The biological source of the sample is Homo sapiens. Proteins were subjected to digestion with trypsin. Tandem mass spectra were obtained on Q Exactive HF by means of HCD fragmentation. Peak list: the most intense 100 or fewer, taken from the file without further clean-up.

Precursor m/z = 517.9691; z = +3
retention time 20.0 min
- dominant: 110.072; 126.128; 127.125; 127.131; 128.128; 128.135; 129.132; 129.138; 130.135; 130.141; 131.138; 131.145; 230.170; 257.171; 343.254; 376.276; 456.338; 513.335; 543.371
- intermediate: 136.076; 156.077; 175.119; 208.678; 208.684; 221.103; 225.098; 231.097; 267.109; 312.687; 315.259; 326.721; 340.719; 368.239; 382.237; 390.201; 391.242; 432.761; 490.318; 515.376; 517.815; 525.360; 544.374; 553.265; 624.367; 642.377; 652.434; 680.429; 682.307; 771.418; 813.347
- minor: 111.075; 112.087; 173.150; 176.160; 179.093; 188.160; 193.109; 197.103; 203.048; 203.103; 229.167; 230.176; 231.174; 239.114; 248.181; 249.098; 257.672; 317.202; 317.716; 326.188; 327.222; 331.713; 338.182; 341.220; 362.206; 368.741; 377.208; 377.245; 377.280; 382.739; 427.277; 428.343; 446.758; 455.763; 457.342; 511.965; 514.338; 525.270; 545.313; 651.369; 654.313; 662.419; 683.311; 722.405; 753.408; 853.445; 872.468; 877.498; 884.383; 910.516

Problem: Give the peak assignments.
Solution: 376.276 -> y1 | 513.335 -> y2 | 257.171 -> y2++ | 642.377 -> y3 | 771.418 -> y4 | 872.468 -> y5 | 343.254 -> b1 | 456.338 -> b2 | 543.371 -> b3 | 680.429 -> b4 | 340.719 -> b4++ | 391.242 -> b5++ | 910.516 -> b6 | 455.763 -> b6++ | 624.367 -> y3-H2O | 312.687 -> y3-H2O++ | 753.408 -> y4-H2O | 377.208 -> y4-H2O++ | 525.360 -> b3-H2O | 662.419 -> b4-H2O | 331.713 -> b4-H2O++ | 382.237 -> b5-H2O++ | 446.758 -> b6-H2O++ | 315.259 -> a1 | 428.343 -> a2 | 515.376 -> a3 | 652.434 -> a4 | 511.965 -> precursor-H2O+++ | 197.103 -> SH-CO internal | 203.103 -> TE-CO internal | 221.103 -> HT-H2O internal | 225.098 -> SH internal | 231.097 -> TE internal | 239.114 -> HT internal | 249.098 -> EH-H2O internal | 267.109 -> EH internal | 338.182 -> LSH internal | 110.072 -> imm H | 230.170 -> tag ion | 126.128 -> reporter | 127.125 -> reporter | 127.131 -> reporter | 128.128 -> reporter | 128.135 -> reporter | 129.132 -> reporter | 129.138 -> reporter | 130.135 -> reporter | 130.141 -> reporter | 131.138 -> reporter | 131.145 -> reporter | 111.075 -> imm H 13C | 231.174 -> tag ion 13C | 257.672 -> y2++ 13C | 341.220 -> b4++ 13C | 377.280 -> y1 13C | 382.739 -> b5-H2O++ 13C | 457.342 -> b2 13C | 514.338 -> y2 13C | 544.374 -> b3 13C

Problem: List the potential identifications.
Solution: (+229.16)-ILSHTEEHK(+229.16), 99%

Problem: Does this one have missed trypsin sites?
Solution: The peptide contains none.